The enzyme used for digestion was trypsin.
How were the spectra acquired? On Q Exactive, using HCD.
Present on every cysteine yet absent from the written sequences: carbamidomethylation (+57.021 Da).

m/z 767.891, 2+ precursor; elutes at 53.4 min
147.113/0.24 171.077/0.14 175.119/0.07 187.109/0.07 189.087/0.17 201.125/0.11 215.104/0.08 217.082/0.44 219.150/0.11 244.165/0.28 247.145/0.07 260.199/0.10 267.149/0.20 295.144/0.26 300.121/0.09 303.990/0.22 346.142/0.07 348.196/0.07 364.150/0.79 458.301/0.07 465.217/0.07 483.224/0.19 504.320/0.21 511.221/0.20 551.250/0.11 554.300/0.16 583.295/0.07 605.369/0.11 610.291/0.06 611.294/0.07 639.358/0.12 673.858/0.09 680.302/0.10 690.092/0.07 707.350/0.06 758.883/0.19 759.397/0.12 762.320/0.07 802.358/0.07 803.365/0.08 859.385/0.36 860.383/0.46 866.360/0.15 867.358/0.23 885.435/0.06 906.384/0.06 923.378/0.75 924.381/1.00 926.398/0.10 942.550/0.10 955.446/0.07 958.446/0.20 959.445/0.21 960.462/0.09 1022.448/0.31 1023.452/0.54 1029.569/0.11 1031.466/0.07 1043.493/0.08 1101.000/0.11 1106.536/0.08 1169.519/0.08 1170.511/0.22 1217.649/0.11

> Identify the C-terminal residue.
That is lysine (K).

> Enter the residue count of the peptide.
The peptide has 14 residues.

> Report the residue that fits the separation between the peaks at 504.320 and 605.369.
Spacing 101.049 -> threonine (T), residue mass 101.048.

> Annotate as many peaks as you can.
147.113 -> y1 +K; 260.199 -> y2 +L; 504.320 -> y4 +PF; 605.369 -> y5 +T; 942.550 -> y8 +SLH; 1029.569 -> y9 +S; 1217.649 -> y11 +ST; 673.858 -> y12++ +E; 189.087 -> b2 +TS; 1031.466 -> b10; 171.077 -> b2-H2O; 300.121 -> b3-H2O; 758.883 -> prec-H2O++

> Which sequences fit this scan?
TSESTSSLHTPFLK
Estimated probability: 99%
Likely interfering peptide: TDFFVGGEEGM[+15.9949]AEK [z=2] - 217.082 -> b2; 364.150 -> b3; 511.221 -> b4; 551.250 -> y5; 610.291 -> b5; 866.360 -> y8; 923.378 -> y9; 1022.448 -> y10; 1169.519 -> y11